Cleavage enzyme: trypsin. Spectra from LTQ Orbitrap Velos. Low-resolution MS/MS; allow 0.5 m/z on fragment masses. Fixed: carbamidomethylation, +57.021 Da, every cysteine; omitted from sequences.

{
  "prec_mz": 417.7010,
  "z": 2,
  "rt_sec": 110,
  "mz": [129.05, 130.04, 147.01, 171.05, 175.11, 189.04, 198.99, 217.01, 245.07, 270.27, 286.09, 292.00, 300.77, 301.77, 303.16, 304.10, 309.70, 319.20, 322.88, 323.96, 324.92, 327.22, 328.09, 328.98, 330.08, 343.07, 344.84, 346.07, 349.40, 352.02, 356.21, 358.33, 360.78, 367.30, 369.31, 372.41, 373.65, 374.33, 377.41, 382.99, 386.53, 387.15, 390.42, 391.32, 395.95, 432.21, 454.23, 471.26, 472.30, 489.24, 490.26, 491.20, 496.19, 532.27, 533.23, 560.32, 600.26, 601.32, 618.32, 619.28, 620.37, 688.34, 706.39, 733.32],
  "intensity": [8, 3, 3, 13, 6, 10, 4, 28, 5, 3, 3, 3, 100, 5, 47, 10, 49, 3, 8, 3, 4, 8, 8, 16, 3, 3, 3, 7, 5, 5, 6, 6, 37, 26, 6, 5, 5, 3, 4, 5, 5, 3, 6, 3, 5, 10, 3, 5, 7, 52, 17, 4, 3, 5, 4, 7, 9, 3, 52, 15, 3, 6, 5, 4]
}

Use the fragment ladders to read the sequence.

The 2+ precursor ion, m/z 417.7010, has neutral mass 833.387 Da.

y fragments, read from the C-terminus, starting with one water and one proton (19.018):
y1 147.01: +127.99 = K/Q
y2 303.16: +156.15 = R
y3 432.21: +129.05 = E
y4 489.24: +57.03 = G
y5 618.32: +129.08 = E
y6 733.32: +115.00 = D
MH+ exceeds the last y ion by 101.07, corresponding to T

The b-ion series, read from the N-terminus, with a start of 1.007 (one proton):
b2 217.01: +216.00 = a gap consistent with D + T, or E + S
b3 346.07: +129.06 = E
b? 532.27: +186.20 = a gap consistent with W, or A + D, or E + G, or S + V
b? 688.34: +156.07 = R
Final b -> MH+ less water: 128.04 = K/Q

Sequence matched: TDEGERK (theoretical mass 833.388 Da). Note that the steps do not separate K from Q.

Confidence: 99%
Fragment ions: 147.01: y1, 303.16: y2, 432.21: y3, 489.24: y4, 618.32: y5, 309.70: y5 2+, 733.32: y6, 367.30: y6 2+, 217.01: b2, 346.07: b3, 532.27: b5, 688.34: b6, 129.05: y1-H2O, 471.26: y4-H2O, 600.26: y5-H2O, 300.77: y5-H2O 2+, 198.99: b2-H2O, 189.04: a2, 490.26: y4 isotope, 619.28: y5 isotope